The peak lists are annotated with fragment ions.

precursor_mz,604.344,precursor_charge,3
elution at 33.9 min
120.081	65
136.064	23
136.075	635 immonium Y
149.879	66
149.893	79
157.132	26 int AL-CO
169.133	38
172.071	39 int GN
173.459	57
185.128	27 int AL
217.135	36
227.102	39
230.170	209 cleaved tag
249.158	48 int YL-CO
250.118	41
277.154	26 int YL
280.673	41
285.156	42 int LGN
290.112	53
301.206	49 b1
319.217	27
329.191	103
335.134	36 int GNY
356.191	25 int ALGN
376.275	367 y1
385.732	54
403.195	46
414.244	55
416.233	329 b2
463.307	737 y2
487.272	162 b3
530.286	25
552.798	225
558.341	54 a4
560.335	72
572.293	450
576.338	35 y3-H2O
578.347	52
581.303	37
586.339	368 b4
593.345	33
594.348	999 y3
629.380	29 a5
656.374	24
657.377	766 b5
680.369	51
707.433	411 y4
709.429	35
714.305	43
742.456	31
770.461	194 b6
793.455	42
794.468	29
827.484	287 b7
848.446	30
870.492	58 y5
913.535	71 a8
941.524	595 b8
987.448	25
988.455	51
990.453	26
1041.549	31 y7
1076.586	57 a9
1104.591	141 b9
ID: (+229.16)-AN(+0.98)AVALGNYLMSK(+229.16)
Estimated confidence: 0.99
Chemical formula: C75[13C]8H137N17[15N]2O23S
Share of listed intensity explained: 77%
Bond coverage: 12 of 12
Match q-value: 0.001
Order not fixed by the main ion series: none

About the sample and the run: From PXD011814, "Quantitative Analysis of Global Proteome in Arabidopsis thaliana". Taxon: Arabidopsis thaliana. The peptides come from proteins digested with trypsin. Mass spectrometer: Q Exactive. Fragmentation method: HCD.